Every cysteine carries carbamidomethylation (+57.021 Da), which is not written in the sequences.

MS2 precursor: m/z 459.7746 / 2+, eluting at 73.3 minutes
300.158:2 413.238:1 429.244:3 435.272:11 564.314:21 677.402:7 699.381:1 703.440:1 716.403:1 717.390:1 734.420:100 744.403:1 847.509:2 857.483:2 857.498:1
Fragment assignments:
y3+ 435.272
y4+ 564.314
y5+ 677.402
y6+ 734.420
y7+ 847.509
y6-H2O+ 716.403
y6-NH3+ 717.390
internal-GLE 300.158
internal-IGLE 413.238
Shortlist:
1) AIGLEIFR, 99%
Chemical formula: C43H71N11O11
Mass error: +1.3 ppm
Share of listed intensity explained: 94%
Bonds covered: 5 of 7
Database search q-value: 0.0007
Protein: Capsid and scaffold protein (A0A6M4B771)
Precursor neutral mass: 917.535 Da
Cleavage: one end was not made by the enzyme
Residues whose order the peaks leave open: I6-R8

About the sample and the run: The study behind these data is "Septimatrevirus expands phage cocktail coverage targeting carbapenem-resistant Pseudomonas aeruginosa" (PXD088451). Peptides were generated by digestion with trypsin. Instrument used: timsTOF HT.